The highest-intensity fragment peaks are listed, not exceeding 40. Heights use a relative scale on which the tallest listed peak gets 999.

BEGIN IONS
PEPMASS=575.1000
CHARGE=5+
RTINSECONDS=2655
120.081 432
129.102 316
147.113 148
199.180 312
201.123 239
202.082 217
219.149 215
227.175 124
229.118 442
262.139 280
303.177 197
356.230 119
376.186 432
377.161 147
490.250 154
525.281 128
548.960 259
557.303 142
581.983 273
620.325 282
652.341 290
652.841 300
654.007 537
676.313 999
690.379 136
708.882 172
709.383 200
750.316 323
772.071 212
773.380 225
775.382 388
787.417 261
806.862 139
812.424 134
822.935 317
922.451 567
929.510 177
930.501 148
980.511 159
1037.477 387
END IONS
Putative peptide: SNAGKVPASVTDVAGHLQRLSLHNDGAR selected as M+1
Estimated probability: 0.85
Modified residues: none
Monoisotopic mass: 2869.4907 Da
Share of listed intensity explained: 31%
From protein: Volume-regulated anion channel subunit LRRC8E (LRRC8E, Q6NSJ5)
Taxon: Homo sapiens
Observed mass: 2870.464 Da (M+1 peak)
Residues whose order the peaks leave open: S1-N2, A3-V6, P7-S9, G15-H16, L17-D25, G26-R28
Explained peaks:
202.082	b2+
303.177	y3+
356.230	internal AGKV
525.281	y14+++
548.960	y15+++
557.303	b6+
581.983	y16+++
620.325	y17+++
654.007	y18+++
690.379	y12++
772.071	y22+++
787.417	y14++
812.424	b9+
822.935	y15++
980.511	y18++

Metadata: The sample is from Homo sapiens. The digesting enzyme was trypsin. Fragmented by HCD.